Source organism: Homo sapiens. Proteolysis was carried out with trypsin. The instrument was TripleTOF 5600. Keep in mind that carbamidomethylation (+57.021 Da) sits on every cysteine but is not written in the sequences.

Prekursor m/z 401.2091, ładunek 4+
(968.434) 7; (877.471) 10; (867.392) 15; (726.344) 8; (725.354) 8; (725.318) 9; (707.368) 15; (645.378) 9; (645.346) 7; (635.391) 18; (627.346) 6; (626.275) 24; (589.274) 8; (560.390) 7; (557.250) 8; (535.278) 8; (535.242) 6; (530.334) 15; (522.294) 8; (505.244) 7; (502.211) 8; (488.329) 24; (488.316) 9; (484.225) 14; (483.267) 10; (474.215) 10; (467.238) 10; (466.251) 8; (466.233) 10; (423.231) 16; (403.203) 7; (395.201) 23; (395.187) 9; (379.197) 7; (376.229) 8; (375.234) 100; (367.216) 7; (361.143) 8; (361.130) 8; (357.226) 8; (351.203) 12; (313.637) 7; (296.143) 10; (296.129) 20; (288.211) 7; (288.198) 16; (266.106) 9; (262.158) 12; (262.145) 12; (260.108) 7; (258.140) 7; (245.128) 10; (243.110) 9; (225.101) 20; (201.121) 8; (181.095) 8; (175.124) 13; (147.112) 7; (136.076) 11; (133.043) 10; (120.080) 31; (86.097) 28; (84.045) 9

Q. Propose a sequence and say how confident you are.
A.
1) SHAVACVNQFIISR (high, 99%)

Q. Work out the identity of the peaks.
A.
84.045,imm(Q-NH3)
86.097,imm(L/I)
120.080,imm(F)
133.043,imm(C(cam))
225.101,b2
243.110,int NQ
245.128,y2-NH3
260.108,int CV
313.637,b6 2+
357.226,y3-H2O
375.234,y3
395.201,b4
466.233,b5
484.225,b9 2+
488.316,y4
502.211,int CVNQ
626.275,b6
635.391,y5
645.346,y11-NH3 2+
725.354,b7

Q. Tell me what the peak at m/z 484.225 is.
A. That's b9 2+ at m/z 484.225, in other words the first 9 residues (SHAVACVNQ), charge 2+.